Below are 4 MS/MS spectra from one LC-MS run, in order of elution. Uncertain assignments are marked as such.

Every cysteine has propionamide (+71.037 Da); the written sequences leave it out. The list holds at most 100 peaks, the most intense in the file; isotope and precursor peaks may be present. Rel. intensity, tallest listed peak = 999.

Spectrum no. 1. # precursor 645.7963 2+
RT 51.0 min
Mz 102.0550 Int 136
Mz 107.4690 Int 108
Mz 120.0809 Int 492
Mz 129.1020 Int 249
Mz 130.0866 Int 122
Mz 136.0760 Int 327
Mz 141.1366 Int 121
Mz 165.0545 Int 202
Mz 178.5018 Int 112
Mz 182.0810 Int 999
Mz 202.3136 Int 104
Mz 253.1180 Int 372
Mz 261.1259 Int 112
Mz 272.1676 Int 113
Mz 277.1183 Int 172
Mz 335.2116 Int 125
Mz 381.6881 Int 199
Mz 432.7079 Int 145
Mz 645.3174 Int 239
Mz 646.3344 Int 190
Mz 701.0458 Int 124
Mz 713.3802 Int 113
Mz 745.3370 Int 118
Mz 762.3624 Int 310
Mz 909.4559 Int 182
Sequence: KLMM[Oxidation]NQFEAY (low, 45%); else KLM[Oxidation]MNQFEAY (low, 45%)
These differ only in where the modification sits.
Explained peaks (first sequence): 102.06 is imm E, 120.08 is imm F, 136.08 is imm Y, 182.08 is y1, 253.12 is y2, 277.12 is internal-FE, 381.69 is b6 2+, 745.34 is b6-NH3, 762.36 is b6

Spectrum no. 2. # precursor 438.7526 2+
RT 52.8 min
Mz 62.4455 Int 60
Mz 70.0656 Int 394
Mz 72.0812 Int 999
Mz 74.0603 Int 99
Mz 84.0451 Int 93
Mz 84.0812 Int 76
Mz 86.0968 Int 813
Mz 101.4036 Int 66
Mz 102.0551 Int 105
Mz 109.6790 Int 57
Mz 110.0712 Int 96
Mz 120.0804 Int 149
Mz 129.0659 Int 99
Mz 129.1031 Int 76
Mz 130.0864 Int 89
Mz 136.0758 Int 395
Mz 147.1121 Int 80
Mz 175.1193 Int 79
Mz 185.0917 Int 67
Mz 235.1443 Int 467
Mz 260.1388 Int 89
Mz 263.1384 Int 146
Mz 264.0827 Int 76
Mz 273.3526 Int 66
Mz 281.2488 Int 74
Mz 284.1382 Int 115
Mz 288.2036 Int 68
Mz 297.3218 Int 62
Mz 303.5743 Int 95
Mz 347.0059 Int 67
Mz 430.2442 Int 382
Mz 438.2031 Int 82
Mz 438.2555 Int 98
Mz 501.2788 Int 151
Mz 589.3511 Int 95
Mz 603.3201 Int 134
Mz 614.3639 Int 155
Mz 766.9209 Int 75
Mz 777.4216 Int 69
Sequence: VYLAPWK (high, 99%)
Explained peaks: 70.07 is imm P, 72.08 is imm V, 84.08 is imm K-NH3, 86.10 is imm L/I, 129.10 is y1-H2O, 130.09 is y1-NH3, 136.08 is imm Y, 147.11 is y1, 235.14 is a2, 263.14 is b2, 284.14 is internal-PW, 430.24 is y3, 501.28 is y4, 614.36 is y5, 777.42 is y6

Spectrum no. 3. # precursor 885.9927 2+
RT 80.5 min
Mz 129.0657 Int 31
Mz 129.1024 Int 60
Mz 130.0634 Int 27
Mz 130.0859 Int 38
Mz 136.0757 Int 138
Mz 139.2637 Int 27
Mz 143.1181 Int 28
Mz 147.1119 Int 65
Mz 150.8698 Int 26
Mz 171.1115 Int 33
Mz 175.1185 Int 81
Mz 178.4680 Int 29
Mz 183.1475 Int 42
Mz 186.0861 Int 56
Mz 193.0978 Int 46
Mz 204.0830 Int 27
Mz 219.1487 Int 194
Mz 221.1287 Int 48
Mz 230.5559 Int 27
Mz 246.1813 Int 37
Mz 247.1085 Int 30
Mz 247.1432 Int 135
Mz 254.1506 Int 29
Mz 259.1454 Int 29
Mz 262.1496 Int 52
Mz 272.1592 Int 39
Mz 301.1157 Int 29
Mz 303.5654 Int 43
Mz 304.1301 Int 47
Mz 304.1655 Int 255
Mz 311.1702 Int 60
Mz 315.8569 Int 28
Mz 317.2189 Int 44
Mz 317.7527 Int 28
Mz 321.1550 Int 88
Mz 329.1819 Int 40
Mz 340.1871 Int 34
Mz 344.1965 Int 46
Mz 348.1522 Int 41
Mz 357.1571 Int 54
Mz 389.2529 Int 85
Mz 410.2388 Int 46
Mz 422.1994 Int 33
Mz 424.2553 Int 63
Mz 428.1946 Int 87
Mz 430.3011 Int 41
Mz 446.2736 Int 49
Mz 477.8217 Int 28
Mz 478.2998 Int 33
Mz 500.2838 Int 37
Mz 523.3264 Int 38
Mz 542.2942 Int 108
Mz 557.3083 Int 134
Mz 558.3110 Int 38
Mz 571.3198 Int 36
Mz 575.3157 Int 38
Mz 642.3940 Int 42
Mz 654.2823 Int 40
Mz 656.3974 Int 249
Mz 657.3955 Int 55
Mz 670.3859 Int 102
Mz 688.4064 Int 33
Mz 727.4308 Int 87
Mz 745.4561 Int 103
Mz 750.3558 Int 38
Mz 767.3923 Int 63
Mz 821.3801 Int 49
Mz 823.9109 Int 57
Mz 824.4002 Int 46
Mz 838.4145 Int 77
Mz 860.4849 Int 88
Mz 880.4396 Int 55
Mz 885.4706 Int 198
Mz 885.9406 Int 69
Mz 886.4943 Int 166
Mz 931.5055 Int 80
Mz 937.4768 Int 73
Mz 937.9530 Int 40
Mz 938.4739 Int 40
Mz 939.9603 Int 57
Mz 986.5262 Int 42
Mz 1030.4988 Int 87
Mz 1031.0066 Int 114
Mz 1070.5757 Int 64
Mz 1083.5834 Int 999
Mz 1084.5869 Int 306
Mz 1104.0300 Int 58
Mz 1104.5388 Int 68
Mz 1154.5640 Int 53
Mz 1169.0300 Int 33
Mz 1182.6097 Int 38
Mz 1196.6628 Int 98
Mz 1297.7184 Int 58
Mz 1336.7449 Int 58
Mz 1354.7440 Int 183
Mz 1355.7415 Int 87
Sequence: FVGLGTLPMQAPELAVK (high, 99%)
Explained peaks: 129.10 is y1-H2O, 130.09 is y1-NH3, 143.12 is internal-GL-CO, 147.11 is y1, 171.11 is internal-GL, 219.15 is a2, 246.18 is y2, 247.14 is b2, 254.15 is internal-LGT-H2O, 272.16 is internal-LGT, 304.17 is b3, 317.22 is y3, 329.18 is internal-GLGT, 340.19 is internal-PEL, 357.16 is internal-PMQ, 428.19 is internal-PMQA, 430.30 is y4, 542.29 is y10 2+, 557.31 is b6-H2O, 558.31 is b6-H2O 13C, 575.32 is b6, 656.40 is y6, 657.40 is y6 13C, 670.39 is b7-H2O, 688.41 is b7, 727.43 is y7, 986.53 is y9, 1083.58 is y10, 1084.59 is y10 13C, 1196.66 is y11, 1297.72 is y12, 1336.74 is y13-H2O, 1354.74 is y13, 1355.74 is y13 13C

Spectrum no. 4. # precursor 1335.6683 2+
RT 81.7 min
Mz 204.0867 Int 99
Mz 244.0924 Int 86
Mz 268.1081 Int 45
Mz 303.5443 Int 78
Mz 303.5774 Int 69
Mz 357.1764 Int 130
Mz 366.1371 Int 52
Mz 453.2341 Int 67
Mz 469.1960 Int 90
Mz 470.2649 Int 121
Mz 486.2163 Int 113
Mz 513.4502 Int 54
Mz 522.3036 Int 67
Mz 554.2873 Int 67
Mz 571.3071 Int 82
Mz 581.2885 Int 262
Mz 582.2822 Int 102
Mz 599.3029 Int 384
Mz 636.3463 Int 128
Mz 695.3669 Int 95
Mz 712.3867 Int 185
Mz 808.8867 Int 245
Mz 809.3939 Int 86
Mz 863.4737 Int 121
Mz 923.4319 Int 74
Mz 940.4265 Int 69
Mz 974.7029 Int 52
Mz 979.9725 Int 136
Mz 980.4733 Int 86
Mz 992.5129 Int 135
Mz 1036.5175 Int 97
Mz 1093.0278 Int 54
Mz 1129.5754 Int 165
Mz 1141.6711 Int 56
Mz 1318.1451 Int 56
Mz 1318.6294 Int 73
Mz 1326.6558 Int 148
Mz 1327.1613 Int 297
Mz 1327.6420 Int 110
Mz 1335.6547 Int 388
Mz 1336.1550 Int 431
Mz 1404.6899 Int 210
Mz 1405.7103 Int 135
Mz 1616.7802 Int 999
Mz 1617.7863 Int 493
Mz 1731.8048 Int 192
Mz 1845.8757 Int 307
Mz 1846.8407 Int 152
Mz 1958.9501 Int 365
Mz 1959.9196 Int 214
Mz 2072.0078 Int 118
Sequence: EIENLILNDPDFQHENLNFLSR (fairly high, 90%)
Explained peaks: 244.09 is internal-EN, 357.18 is internal-IEN, 469.20 is b4-NH3, 486.22 is b4, 522.30 is y4, 571.31 is a5, 581.29 is b5-H2O, 582.28 is b5-NH3, 599.30 is b5, 636.35 is y5, 695.37 is b6-NH3, 712.39 is b6, 808.89 is y13 2+, 809.39 is y13 2+ 13C, 863.47 is y7, 923.43 is y15 2+, 979.97 is y16 2+, 980.47 is y16 2+ 13C, 992.51 is y8, 1036.52 is y17 2+, 1129.58 is y9, 1326.66 is prec-H2O 2+, 1327.16 is prec-NH3 2+, 1335.65 is prec 2+, 1336.16 is prec 2+ 13C, 1404.69 is y11, 1616.78 is y13, 1617.79 is y13 13C, 1731.80 is y14, 1958.95 is y16, 2072.01 is y17

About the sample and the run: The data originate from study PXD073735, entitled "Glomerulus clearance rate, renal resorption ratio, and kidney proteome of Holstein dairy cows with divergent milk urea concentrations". In terms of species, the sample is from Bos taurus. The sample: strain: German Holstein; material: kidney cortex and medulla; medium: total mixed ration, 15% crude protein. Proteolytic enzyme: trypsin. Acquired on Q Exactive HF.